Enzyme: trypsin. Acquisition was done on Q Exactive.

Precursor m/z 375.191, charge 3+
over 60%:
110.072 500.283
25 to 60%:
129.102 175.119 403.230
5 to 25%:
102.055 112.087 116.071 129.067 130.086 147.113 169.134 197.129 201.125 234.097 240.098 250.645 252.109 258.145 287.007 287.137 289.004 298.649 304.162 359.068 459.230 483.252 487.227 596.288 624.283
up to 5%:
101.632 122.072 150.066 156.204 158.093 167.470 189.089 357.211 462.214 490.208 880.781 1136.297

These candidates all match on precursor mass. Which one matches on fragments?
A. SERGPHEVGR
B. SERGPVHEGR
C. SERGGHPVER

C (SERGGHPVER).

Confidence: near certain, 99%
Assigned peaks:
175.119 → y1
304.162 → y2
403.230 → y3
500.283 → y4
250.645 → y4 2+
487.227 → b5
624.283 → b6
158.093 → y1-NH3
287.137 → y2-NH3
483.252 → y4-NH3
189.089 → a2
459.230 → a5
596.288 → a6
169.134 → internal PV-CO
197.129 → internal PV
252.109 → internal GGH
102.055 → Imm-E
110.072 → Imm-H
112.087 → Imm-R-NH3